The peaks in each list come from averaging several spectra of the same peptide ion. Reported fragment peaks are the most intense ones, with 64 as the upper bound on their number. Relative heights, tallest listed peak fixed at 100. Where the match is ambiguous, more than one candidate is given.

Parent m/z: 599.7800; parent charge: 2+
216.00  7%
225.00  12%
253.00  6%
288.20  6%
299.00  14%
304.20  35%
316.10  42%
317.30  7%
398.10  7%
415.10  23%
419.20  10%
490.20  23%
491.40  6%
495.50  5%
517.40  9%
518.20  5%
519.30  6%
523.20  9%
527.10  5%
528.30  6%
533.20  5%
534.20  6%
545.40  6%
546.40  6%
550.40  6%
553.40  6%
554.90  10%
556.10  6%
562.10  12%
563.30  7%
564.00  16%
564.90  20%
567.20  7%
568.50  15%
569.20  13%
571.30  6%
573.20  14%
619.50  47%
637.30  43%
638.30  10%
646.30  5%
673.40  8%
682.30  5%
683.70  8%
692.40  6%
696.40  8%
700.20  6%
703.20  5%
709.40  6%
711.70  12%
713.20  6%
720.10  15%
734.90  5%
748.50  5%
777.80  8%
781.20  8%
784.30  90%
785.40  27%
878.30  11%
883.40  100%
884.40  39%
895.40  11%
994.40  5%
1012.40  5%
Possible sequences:
- WEVFFADER (high, 99%)
Modifications: none
Monoisotopic mass: 1197.5455 Da
Backbone bonds with an ion: 7 of 8
Source protein: Probable 6-phosphogluconolactonase (SPCC16C4.10, O74455)
Organism: Schizosaccharomyces pombe
Order not shown by the fragments: E8-R9
Annotation:
m/z 304.20: y2 +ER
m/z 419.20: y3 +D
m/z 490.20: y4 +A
m/z 637.30: y5 +F
m/z 784.30: y6 +F
m/z 883.40: y7 +V
m/z 1012.40: y8 +E
m/z 316.10: b2 +WE
m/z 415.10: b3 +V
m/z 562.10: b4 +F
m/z 709.40: b5 +F
m/z 895.40: b7 +AD
m/z 994.40: y8-18
m/z 288.20: a2
m/z 534.20: a4
m/z 491.40: y4 isotope
m/z 638.30: y5 isotope
m/z 785.40: y6 isotope
m/z 884.40: y7 isotope

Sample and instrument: Sample: Schizosaccharomyces pombe. Fragmented by CID. Fragment m/z values are accurate only to about 0.5.